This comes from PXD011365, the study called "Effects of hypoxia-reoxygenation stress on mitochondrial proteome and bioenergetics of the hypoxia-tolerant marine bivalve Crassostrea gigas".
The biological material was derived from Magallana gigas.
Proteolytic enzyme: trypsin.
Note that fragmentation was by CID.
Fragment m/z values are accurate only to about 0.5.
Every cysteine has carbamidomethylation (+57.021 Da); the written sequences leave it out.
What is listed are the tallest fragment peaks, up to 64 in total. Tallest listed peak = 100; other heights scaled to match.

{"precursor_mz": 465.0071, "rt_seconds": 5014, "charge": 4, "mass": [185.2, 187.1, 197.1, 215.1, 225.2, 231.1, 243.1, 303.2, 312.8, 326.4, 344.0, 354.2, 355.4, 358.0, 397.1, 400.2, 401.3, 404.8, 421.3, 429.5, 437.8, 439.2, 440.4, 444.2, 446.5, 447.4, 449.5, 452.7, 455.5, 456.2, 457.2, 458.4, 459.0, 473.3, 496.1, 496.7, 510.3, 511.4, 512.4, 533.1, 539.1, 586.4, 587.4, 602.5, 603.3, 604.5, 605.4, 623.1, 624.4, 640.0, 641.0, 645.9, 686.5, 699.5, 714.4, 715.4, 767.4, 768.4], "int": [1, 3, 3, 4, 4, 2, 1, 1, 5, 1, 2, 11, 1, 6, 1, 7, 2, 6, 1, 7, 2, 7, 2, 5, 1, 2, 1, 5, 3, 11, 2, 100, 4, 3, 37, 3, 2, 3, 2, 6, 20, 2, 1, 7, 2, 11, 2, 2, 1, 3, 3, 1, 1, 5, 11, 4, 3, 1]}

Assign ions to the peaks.
y12+++ 458.4
y13+++ +I 496.1
y14+++ +E 539.1
b2-H2O 225.2
b3-H2O 354.2
a2 215.1
b3-H2O iso1 355.4

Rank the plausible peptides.
ELEISNLKDEVANVKR (confidence 98%)

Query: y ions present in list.
y12, y13 and y14.

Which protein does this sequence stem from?
Golgi integral membrane protein 4 (CGI_10014123, K1PP50), residues 138 to 153 (other genes whose proteins hold it: 2).

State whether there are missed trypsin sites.
Yes: after K8 and K15 (2 in all).

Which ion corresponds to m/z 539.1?
You are looking at y14+++ at m/z 539.1, which corresponds to the last 14 residues (EISNLKDEVANVKR), charge 3+.